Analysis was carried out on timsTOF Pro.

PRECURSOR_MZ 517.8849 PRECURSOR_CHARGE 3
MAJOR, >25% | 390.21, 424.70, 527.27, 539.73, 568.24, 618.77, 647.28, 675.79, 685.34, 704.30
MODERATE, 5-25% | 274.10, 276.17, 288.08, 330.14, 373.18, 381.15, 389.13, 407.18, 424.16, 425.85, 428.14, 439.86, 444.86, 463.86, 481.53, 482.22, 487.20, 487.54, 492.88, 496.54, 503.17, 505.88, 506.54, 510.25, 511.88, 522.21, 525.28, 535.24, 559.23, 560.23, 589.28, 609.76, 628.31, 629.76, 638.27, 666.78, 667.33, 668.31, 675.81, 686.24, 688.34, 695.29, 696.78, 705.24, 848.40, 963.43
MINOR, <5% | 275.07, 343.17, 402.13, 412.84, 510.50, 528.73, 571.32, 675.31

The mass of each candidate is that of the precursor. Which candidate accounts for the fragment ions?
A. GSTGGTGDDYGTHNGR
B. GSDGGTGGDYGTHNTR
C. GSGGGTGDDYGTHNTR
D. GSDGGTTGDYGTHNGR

Option C. Count of matched b and y ions: 1 for A, 11 for B, 16 for C and 1 for D.

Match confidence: 0.99
Fragment ions: y6 at 685.34, y10 2+ at 568.24, y4 at 527.27, y12 2+ at 647.28, y13 2+ at 675.79, y14 2+ at 704.30, y7 2+ at 424.70, y9 2+ at 539.73, y11 2+ at 618.77, y3 at 390.21, y7 at 848.40, y5 at 628.31, y13-H2O 2+ at 666.78, GDD internal at 288.08, y8 2+ at 482.22, prec-H2O 3+ at 511.88, y14-H2O 2+ at 695.29, y11-H2O 2+ at 609.76, y2 at 276.17, y10-H2O 2+ at 559.23, y12-H2O 2+ at 638.27, y3-NH3 at 373.18, y6-NH3 at 668.31, y8 at 963.43, TGDD internal at 389.13, TGD internal at 274.10, y6-H2O at 667.33, b9-H2O at 686.24, y6 2+ at 343.17